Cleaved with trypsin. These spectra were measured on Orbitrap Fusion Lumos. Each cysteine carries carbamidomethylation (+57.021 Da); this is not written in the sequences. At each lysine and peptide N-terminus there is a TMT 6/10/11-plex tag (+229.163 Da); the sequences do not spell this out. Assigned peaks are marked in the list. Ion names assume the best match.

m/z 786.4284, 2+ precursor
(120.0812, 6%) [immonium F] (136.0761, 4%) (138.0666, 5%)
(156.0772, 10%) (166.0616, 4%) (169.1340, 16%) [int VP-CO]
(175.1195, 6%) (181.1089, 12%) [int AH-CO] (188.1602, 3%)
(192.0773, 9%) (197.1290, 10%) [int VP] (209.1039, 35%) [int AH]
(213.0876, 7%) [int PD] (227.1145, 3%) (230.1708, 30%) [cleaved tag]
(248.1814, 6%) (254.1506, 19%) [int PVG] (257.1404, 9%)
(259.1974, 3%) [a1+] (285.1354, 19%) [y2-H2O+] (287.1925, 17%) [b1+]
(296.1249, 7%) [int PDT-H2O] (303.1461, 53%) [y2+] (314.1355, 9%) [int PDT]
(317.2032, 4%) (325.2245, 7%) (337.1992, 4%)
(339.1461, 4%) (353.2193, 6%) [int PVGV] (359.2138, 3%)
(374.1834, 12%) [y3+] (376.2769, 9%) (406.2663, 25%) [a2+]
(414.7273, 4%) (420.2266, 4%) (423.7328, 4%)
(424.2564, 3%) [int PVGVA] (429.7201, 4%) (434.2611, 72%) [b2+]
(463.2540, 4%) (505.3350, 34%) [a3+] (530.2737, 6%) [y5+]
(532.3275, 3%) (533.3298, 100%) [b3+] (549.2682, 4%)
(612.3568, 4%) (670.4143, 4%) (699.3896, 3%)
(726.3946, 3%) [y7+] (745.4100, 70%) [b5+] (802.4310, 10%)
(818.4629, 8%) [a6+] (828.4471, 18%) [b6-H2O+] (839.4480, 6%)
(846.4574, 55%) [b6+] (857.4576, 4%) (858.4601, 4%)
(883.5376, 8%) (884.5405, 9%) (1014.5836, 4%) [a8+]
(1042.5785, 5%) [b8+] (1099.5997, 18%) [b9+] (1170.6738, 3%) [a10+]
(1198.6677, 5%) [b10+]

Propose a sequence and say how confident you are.
1) GFVPDTPVGVAHF (99%)